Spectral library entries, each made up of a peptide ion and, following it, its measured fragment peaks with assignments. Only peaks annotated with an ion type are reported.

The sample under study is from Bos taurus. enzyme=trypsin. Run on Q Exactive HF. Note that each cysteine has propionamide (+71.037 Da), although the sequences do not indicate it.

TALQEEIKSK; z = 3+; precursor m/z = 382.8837
84.045	178	immonium E-H2O
84.081	216	immonium K-NH3
86.097	999	immonium L/I
101.071	171	immonium Q
102.055	79	immonium E
129.102	297	y1-H2O
130.087	92	y1-NH3
145.097	660	a2
147.113	178	y1
157.134	143	AL-CO internal
173.093	241	b2
185.128	79	AL internal
234.145	104	y2
242.150	160	LQ internal
362.239	79	y3
422.233	142	y7-H2O²⁺
422.726	197	y7-NH3²⁺
431.237	58	y7²⁺
475.320	53	y4
487.775	131	y8²⁺
604.362	50	y5
733.408	234	y6
844.448	41	y7-NH3
861.460	57	y7
Probability: 99%

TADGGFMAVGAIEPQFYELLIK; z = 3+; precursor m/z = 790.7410
173.092	152	b2
198.123	76	PQ-CO internal
215.139	48	IE-CO internal
226.118	339	PQ internal
228.135	70	AVG internal
242.150	74	GAI internal
243.133	142	IE internal
260.196	130	y2
373.187	147	PQF internal
373.277	82	y3
384.151	49	b5-H2O
406.197	50	YEL internal
440.180	64	FYE internal
486.367	131	y4
518.298	53	y8-H2O²⁺
519.280	46	YELL internal
531.216	109	b6-H2O
536.252	58	PQFY internal
549.232	48	b6
553.267	55	FYEL internal
567.314	102	y9-NH3²⁺
575.828	589	y9²⁺
615.405	96	y5
662.257	99	b7-H2O
665.287	127	PQFYE internal
680.268	72	b7
733.295	168	b8-H2O
751.303	181	b8
778.478	149	y6
832.361	96	b9-H2O
850.382	70	b9
889.389	154	b10-H2O
907.403	181	b10
925.538	347	y7
960.421	180	b11-H2O
978.431	184	b11
1004.532	85	y18-H2O²⁺
1036.570	71	y8-NH3
1053.591	90	y8
1150.649	999	y9
1261.673	104	y10-H2O
1279.696	206	y10
1392.769	55	y11
1520.825	58	y13
Probability: 99%

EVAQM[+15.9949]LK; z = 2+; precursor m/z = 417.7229
72.081	695	immonium V
84.045	229	immonium E-H2O
84.081	354	immonium K-NH3
86.097	999	immonium L/I
101.071	138	immonium Q
102.055	164	a1
129.102	484	y1-H2O
130.086	229	y1-NH3
147.112	534	y1
201.123	649	a2
211.107	210	b2-H2O
229.117	69	b2
260.196	141	y2
282.146	74	b3-H2O
295.153	113	y5-NH3²⁺
303.668	142	y5²⁺
343.232	68	y3-CH4SO
347.138	97	AQM[+15.9949] internal
407.230	329	y3
517.278	64	y4-H2O
518.262	209	y4-NH3
535.291	166	y4
542.328	293	y5-CH4SO
589.303	58	y5-NH3
606.328	480	y5
Probability: 99%

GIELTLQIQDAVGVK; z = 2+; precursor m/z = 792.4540
129.102	938	y1-H2O
143.117	610	a2
147.112	489	y1
171.112	999	b2
300.155	653	b3
303.201	348	y3
496.276	225	b5-H2O
716.391	395	y7
829.471	614	y8
939.524	191	y9-H2O
940.514	287	y9-NH3
957.527	531	y9
1070.614	551	y10
1171.664	685	y11
Probability: 99%